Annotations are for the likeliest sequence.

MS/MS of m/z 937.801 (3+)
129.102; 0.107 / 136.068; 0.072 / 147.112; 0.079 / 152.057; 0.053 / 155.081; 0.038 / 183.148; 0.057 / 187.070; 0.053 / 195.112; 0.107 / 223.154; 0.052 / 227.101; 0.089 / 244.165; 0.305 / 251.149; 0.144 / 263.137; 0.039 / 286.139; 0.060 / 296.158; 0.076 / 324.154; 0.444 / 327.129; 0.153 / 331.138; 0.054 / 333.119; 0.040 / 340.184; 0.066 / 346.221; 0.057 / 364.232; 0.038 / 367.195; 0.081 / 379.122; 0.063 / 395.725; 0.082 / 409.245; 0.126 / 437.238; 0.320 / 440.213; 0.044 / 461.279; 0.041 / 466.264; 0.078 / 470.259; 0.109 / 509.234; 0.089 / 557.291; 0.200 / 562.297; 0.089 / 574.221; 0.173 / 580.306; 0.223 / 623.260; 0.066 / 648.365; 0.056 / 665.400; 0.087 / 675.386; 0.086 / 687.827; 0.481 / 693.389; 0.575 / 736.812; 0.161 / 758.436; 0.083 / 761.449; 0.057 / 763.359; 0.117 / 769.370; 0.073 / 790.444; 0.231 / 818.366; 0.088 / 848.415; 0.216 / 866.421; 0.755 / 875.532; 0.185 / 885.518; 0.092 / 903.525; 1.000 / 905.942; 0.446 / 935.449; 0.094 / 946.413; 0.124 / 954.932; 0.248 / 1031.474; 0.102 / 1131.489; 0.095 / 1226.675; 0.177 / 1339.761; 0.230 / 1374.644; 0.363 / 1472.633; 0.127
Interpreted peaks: 903.525: b8, 866.421: y8, 693.389: b6, 687.827: y14-H3PO4 2+, 905.942: y18-H3PO4 2+, 324.154: int PPE, 1374.644: y14-H3PO4, 437.238: int LPPE, 244.165: y2, 954.932: y18 2+, 790.444: b7, 1339.761: b12, 580.306: b5, 848.415: y8-H2O, 557.291: y5, 875.532: a8, 1226.675: b11, 736.812: y14 2+, 327.129: int PGGD, 251.149: b2, 1472.633: y14, 946.413: y18-NH3 2+, 470.259: y4, 129.102: y1-H2O, 195.112: int PP, 935.449: y9-H3PO4, 885.518: b8-H2O, 562.297: b5-H2O, 227.101: int PE, 665.400: a6, 675.386: b6-H2O, 395.725: b7 2+, 147.112: y1, 769.370: y7, 340.184: int PEL, 286.139: int GDL, 346.221: b3-H2O, 223.154: a2, 440.213: int PGGDL, 155.081: int PG, 364.232: b3
Ranked matches:
1) HLLTDLPLPPELPGGDLS(ph)PPDSPEPK: 0.99
Modifications: phosphorylation on S18
Elemental formula: C124H196N29O43P
Theoretical neutral mass: 2810.3779 Da
Protein match: Cyclin-dependent kinase 12 (CDK12, Q9NYV4)
Residues: 664-689
Taxon: Homo sapiens
Observed mass: 2810.381 Da

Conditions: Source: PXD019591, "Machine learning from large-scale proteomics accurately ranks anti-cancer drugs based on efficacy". Organism(s): Homo sapiens. Conditions of this sample: material: cancer cell line. Proteins were proteolysed with trypsin. Run on Q Exactive Plus.